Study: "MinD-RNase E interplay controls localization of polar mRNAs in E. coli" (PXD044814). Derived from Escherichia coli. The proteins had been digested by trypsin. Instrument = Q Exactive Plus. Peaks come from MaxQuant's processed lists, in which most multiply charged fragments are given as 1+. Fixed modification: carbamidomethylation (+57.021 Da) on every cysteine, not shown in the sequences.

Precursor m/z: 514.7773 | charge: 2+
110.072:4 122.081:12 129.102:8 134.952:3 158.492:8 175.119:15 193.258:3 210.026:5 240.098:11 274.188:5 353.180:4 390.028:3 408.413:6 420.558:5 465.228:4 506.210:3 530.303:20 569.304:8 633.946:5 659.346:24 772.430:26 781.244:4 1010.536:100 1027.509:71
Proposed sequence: QQLEQQVR (0.99)
Mods: none
Molecular formula: C42H73N15O15
Matched intensity: 29%
Bond coverage: 5 of 7
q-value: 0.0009
Protein: Type I restriction enzyme EcoKI endonuclease subunit (hsdR, P08956)
Protein positions: 152-159
Species: Escherichia coli
Measured neutral mass: 1027.540 Da
Order not fixed by the main ion series: none
Labelled peaks:
- 772.43: y6+
- 659.35: y5+
- 530.30: y4+
- 175.12: y1+
- 240.10: b2-NH3+
- 274.19: y2+
- 353.18: b3-NH3+